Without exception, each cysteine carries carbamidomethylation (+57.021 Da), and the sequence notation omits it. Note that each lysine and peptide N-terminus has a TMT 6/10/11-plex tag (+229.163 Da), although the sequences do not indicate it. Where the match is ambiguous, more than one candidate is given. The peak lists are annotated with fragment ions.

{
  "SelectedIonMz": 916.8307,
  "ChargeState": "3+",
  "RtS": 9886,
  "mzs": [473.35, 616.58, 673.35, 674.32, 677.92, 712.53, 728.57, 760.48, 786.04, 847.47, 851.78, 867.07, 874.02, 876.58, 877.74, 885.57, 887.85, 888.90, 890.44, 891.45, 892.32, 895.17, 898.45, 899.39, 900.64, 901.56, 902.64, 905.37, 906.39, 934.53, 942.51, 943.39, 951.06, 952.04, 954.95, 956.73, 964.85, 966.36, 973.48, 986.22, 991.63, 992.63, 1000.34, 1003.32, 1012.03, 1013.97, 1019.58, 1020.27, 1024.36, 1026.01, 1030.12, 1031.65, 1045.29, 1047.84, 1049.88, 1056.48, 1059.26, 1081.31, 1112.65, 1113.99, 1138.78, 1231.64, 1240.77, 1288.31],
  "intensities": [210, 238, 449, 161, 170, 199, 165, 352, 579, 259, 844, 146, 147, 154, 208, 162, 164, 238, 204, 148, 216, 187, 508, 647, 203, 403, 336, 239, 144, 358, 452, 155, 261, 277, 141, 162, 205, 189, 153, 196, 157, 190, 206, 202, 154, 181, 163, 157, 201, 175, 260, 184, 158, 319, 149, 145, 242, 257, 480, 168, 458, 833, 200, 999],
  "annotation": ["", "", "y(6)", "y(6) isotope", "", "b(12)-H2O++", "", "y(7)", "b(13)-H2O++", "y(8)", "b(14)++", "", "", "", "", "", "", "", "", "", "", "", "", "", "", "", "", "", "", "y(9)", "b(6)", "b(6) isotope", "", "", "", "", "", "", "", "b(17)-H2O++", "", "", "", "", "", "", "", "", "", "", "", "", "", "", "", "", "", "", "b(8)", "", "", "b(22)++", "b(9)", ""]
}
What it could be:
#1 TYSFLTAVQGGSFILSSSGSQLIR, very high
Mods: only the fixed ones; Chemical formula: C121[13C]4H199N30[15N]O38; Theoretical neutral mass: 2747.4697 Da; Mass error: +0.2 ppm; Explained intensity: 32%; From protein: Nuclear pore complex protein Nup133 (NUP133, Q8WUM0); Observed mass: 2747.470 Da

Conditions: Origin (species): Homo sapiens. The sample: material: cells; health: high grade serous ovarian cancer; extract: acetyl-lysine peptide enrichment (acetylome); multiplexed conditions: cell line pairs (platinum-sensitive and resistant), carboplatin 8 h, 24 h or vehicle, plus bridge channel. For digestion, trypsin was used. Tandem mass spectra were obtained on Orbitrap Fusion by means of CID fragmentation. MS2 resolution: low (0.5 m/z tolerance).